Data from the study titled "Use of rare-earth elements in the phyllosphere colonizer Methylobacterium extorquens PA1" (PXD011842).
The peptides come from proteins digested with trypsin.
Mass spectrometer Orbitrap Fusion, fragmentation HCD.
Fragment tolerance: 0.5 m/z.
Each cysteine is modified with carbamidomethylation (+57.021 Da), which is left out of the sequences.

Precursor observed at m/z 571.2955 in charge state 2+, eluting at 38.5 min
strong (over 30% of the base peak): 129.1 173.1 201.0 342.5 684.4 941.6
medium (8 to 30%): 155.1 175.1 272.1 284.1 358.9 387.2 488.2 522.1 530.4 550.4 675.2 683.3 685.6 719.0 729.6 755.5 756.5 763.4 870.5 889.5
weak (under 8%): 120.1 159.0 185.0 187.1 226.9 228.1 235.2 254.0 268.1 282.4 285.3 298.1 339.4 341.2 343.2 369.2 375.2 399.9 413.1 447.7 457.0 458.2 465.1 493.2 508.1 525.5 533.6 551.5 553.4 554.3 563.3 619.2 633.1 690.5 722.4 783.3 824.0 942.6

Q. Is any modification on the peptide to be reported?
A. No modification to report.

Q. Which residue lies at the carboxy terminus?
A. Residue: arginine (R).

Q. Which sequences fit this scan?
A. AEADAPVELAR, 99%

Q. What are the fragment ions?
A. 173.1 = a2; 175.1 = y1; 201.0 = b2; 272.1 = b3; 387.2 = b4; 458.2 = b5; 488.2 = y4; 684.4 = y6; 685.6 = y6 iso1; 755.5 = y7; 756.5 = y7 iso1; 783.3 = b8; 870.5 = y8; 941.6 = y9; 942.6 = y9 iso1

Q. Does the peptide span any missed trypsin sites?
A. Missed sites: 0.

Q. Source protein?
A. Alpha-1,4 glucan phosphorylase (KEC54_11605, A0AAX3WPY8), residues 268 to 278; it is shared, with other genes numbering 2.